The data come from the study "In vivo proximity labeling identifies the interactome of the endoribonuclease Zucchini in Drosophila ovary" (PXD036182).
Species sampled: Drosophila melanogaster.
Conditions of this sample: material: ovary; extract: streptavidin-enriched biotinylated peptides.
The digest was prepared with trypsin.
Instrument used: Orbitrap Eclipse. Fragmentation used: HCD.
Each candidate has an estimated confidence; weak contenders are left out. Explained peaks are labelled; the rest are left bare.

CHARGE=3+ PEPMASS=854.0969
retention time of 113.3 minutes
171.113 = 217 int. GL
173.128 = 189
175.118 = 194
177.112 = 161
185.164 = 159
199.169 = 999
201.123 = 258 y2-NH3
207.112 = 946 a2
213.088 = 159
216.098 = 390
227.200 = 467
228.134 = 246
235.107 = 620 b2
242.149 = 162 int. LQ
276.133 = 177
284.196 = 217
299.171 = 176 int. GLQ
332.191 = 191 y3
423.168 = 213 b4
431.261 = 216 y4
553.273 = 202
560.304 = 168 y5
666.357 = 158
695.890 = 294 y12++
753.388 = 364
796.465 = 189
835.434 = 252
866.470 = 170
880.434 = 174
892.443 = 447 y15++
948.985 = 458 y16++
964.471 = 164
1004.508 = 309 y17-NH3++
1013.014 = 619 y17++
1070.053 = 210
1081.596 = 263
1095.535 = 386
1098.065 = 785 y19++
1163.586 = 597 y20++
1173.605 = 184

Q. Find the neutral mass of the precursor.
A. 2559.269 Da, i.e. (m/z − 1.00728) × 3.

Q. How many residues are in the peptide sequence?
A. It has 22 residues.

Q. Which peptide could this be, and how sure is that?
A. AYMGLQIDYDLRGDYILEVNAK, 99%